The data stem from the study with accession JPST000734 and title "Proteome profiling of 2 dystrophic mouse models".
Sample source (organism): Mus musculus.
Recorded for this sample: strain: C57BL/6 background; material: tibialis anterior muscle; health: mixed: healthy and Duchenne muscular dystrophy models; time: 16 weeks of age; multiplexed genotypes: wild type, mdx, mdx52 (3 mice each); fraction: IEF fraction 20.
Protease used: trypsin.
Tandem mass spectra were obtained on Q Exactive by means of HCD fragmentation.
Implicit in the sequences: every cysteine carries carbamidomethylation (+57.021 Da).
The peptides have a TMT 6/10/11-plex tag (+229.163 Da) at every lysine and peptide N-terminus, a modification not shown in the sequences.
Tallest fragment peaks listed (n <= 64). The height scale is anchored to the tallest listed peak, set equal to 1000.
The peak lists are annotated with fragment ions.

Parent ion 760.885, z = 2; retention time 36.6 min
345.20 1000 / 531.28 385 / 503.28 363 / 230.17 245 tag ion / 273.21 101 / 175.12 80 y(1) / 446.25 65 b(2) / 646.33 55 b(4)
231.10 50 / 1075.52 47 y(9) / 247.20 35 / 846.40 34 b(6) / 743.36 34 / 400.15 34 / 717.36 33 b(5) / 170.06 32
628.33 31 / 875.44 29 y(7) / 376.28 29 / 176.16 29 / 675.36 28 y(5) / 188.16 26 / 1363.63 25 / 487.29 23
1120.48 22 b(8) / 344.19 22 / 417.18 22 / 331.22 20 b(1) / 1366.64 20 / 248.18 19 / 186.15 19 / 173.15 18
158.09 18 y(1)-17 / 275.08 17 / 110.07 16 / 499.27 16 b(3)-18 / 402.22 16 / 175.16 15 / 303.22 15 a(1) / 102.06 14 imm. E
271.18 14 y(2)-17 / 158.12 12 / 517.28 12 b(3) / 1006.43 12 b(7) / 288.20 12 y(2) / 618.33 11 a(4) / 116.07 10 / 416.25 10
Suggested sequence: TDAEAECNILR (0.99)
Mods: only the fixed ones | Calculated mass: 1519.7503 Da | Bond coverage: 10 of 10 | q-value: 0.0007 | Taxon: Mus musculus